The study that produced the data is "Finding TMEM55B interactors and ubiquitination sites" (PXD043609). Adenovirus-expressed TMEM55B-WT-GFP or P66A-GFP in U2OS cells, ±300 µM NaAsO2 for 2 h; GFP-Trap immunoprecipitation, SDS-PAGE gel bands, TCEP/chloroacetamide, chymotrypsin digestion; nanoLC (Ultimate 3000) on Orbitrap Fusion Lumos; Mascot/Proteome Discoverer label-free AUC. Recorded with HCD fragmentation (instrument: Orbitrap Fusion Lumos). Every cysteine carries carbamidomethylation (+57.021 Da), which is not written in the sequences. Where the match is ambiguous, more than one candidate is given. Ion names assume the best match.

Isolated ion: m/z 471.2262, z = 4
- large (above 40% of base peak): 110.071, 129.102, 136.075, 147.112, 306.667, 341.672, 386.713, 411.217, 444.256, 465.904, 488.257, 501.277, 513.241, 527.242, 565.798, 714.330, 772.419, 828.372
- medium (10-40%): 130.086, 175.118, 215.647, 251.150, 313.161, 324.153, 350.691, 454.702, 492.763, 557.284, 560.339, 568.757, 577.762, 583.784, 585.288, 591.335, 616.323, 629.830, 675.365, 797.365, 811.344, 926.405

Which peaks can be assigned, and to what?
y(1) +R at 175.118, y(4) +GQQ at 488.257, y(5)(2+) +H at 313.161, y(6)(2+) +G at 341.672, y(7) +D at 797.365, y(8) +E at 926.405, y(9)(2+) +V at 513.241, y(10)(2+) +E at 577.762, b(2) +HL at 251.150, b(14)(3+) at 527.242, y(8)-18(2+) at 454.702, y(10)-18(2+) at 568.757, imm(H) at 110.071, imm(Y) at 136.075

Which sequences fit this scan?
HLDKAYEVEDGHGQQR
P(correct): 0.99
Lower-ranked matches: none found

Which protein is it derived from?
Adenylate cyclase type 7 (ADCY7, P51828), residues 423 to 438.

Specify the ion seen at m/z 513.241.
The peak at m/z 513.241 comes from y(9)(2+), that is, the last 9 residues (VEDGHGQQR), charge 2+.

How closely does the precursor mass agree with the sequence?
theoretical_mz=471.2264; error=-0.4 ppm.

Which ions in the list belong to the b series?
b2 and b14.